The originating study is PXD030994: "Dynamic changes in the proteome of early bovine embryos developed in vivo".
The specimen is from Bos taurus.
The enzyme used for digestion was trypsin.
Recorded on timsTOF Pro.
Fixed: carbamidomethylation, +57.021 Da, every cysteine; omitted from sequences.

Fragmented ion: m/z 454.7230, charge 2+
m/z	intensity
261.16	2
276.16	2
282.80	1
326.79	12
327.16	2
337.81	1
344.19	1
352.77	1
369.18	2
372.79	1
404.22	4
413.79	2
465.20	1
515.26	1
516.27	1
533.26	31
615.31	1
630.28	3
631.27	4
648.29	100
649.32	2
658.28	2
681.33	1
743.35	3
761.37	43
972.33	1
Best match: no reliable match
Neutral mass: 907.431 Da